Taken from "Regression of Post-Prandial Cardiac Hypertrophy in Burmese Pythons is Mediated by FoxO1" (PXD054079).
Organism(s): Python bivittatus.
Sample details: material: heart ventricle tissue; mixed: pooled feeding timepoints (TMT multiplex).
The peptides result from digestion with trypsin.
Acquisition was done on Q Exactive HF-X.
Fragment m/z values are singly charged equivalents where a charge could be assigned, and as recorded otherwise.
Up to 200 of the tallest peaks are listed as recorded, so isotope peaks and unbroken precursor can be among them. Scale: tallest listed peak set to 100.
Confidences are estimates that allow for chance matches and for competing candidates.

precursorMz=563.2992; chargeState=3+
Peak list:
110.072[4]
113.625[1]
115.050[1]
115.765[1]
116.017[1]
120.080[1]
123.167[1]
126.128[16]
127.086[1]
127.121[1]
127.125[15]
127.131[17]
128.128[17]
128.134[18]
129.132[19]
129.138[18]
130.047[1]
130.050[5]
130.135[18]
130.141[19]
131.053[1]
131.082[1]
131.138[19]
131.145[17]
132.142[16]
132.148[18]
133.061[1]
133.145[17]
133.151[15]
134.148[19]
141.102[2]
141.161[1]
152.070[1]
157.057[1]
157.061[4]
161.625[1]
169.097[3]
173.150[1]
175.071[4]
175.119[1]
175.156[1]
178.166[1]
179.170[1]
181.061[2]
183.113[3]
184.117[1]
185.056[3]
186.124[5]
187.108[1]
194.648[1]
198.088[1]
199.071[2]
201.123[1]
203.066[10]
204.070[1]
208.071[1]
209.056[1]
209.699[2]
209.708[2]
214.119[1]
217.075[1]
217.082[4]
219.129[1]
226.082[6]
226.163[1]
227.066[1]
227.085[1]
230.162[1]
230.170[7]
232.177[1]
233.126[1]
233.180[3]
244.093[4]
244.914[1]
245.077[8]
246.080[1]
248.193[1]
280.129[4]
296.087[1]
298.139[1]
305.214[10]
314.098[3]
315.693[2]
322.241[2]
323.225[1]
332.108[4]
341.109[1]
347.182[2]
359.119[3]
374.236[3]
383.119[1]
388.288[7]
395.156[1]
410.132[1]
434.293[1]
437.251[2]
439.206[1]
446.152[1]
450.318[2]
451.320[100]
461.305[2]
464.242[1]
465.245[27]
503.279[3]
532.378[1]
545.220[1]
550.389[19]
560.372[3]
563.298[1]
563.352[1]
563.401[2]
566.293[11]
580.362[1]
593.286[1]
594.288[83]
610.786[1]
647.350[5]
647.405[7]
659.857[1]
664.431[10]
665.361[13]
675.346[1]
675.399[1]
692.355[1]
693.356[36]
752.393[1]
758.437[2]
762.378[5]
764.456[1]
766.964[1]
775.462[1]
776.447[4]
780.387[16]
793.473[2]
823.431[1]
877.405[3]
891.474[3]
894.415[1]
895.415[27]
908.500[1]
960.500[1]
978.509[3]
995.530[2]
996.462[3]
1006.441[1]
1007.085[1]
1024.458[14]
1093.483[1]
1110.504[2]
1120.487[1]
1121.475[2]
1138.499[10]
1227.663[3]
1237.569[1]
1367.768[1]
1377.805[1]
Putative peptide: [+304.2071]-C[+57.0215]EVSDENVK[+304.2071]
Confidence in the match: high, 99%
Mods: a TMTpro tag on the N-terminus, carbamidomethylation on C1 and a TMTpro tag on K9 | Formula: C58[13C]14H120N14[15N]4O25S | Calculated monoisotopic mass: 1686.8744 Da | Explained intensity: 87% | Bonds covered: 8 of 8 | Precursor neutral mass: 1686.876 Da
Peak assignments: 126.128 -> reporter ion, 127.121 -> reporter ion, 127.125 -> reporter ion, 127.131 -> reporter ion, 128.128 -> reporter ion, 128.134 -> reporter ion, 129.132 -> reporter ion, 129.138 -> reporter ion, 130.135 -> reporter ion, 130.141 -> reporter ion, 131.138 -> reporter ion, 131.145 -> reporter ion, 132.142 -> reporter ion, 132.148 -> reporter ion, 133.145 -> reporter ion, 133.151 -> reporter ion, 134.148 -> reporter ion, 169.097 -> int. VS-18, 175.071 -> int. SD-28, 185.056 -> int. SD-18, 186.124 -> int. NV-28, 187.108 -> int. VS, 203.066 -> int. SD, 204.070 -> int. SD 13C, 214.119 -> int. NV, 217.082 -> int. DE-28, 226.082 -> int. EN-18, 226.163 -> y1^2+, 227.066 -> int. DE-18, 227.085 -> int. EN-18 13C, 244.093 -> int. EN, 245.077 -> int. DE, 246.080 -> int. DE 13C, 305.214 -> cleaved tag, 314.098 -> int. SDE-18, 332.108 -> int. SDE, 341.109 -> int. DEN-18, 359.119 -> int. DEN, 434.293 -> y1-17, 437.251 -> a1, 446.152 -> int. SDEN, 451.320 -> y1, 465.245 -> b1, 532.378 -> y2-18, 550.389 -> y2, 563.298 -> p^3+, 566.293 -> a2, 594.288 -> b2, 647.405 -> y3-17, 664.431 -> y3, 665.361 -> a3, 675.346 -> b3-18, 693.356 -> b3, 752.393 -> a4, 762.378 -> b4-18, 775.462 -> y4-18, 776.447 -> y4-17, 780.387 -> b4, 793.473 -> y4, 877.405 -> b5-18, 891.474 -> y5-17, 895.415 -> b5, 908.500 -> y5, 978.509 -> y6-17, 995.530 -> y6, 996.462 -> a6, 1006.441 -> b6-18, 1024.458 -> b6, 1110.504 -> a7, 1120.487 -> b7-18, 1121.475 -> b7-17, 1138.499 -> b7, 1237.569 -> b8